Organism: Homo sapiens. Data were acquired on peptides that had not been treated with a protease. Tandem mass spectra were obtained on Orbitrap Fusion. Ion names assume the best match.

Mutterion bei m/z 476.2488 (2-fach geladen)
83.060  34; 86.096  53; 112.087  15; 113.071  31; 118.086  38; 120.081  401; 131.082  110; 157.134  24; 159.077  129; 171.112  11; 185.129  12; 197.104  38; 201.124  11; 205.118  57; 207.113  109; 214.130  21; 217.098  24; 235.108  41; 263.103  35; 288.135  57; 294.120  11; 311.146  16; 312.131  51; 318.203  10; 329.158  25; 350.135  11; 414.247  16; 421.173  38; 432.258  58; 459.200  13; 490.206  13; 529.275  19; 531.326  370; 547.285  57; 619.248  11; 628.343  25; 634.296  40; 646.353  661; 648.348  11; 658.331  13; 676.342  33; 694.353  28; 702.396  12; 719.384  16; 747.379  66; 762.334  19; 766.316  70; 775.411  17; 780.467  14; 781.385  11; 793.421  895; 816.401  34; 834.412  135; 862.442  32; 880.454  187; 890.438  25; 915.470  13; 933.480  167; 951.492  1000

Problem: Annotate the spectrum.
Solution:
118.086: y(1) +V
205.118: y(2) +S
318.203: y(3) +I
531.326: y(5) +GR
646.353: y(6) +D
793.421: y(7) +F
880.454: y(8) +S
159.077: b(2) +AS
421.173: b(4) +FD
634.296: b(6) +GR
747.379: b(7) +I
834.412: b(8) +S
628.343: y(6)-18
775.411: y(7)-18
862.442: y(8)-18
288.135: b(3)-18
816.401: b(8)-18
131.082: a(2)
719.384: a(7)
951.492: parent
201.124: internal IS
207.113: internal SF-28
214.130: internal GR
217.098: internal SF-18
235.108: internal SF
263.103: internal FD
329.158: internal DGR
350.135: internal SFD
414.247: internal GRIS
86.096: imm. L/I
112.087: imm. R-17
120.081: imm. F

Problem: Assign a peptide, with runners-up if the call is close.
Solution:
1) ASFDGRISV - near certain

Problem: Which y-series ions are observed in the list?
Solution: y1, y2, y3, y5, y6, y7 and y8.

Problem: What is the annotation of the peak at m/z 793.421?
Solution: mz=793.421; ion=y(7); description=the last 7 residues (FDGRISV), charge 1+

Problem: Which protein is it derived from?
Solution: Protein transport protein Sec31A (SEC31A, O94979), residues 322 to 330.

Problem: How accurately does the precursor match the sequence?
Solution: The mass error is +0.9 ppm, as the calculated m/z is 476.2483.